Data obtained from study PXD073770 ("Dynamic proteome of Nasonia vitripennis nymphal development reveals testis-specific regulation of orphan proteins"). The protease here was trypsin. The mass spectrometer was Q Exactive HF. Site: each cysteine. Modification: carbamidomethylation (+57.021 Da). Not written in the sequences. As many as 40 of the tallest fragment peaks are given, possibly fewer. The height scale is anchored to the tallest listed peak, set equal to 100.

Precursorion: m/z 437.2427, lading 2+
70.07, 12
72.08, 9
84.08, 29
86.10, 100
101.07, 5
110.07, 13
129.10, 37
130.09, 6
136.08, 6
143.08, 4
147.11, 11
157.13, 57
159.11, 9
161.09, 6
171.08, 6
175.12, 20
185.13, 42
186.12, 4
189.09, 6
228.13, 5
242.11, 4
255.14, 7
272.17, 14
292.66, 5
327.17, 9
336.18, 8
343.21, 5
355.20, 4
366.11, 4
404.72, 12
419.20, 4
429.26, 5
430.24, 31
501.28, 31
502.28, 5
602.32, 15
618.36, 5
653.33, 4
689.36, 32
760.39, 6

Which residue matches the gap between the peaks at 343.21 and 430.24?
It works out to 87.03, which fits serine (S) (residue mass 87.03).

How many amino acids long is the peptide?
The peptide is 9 residues long.

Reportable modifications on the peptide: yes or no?
No reportable modification.

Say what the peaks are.
175.12 = y1; 272.17 = y2; 343.21 = y3; 430.24 = y4; 501.28 = y5; 689.36 = y7; 760.39 = y8; 185.13 = b2; 255.14 = y2-NH3; 292.66 = y6-H2O++; 336.18 = y7-H2O++; 355.20 = b4-H2O; 157.13 = a2; 161.09 = internal ST-CO; 171.08 = internal ST-H2O; 189.09 = internal ST; 70.07 = imm. P; 86.10 = imm. L/I

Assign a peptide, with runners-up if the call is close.
LASTASAPR
Probability: 99%
Also possible: none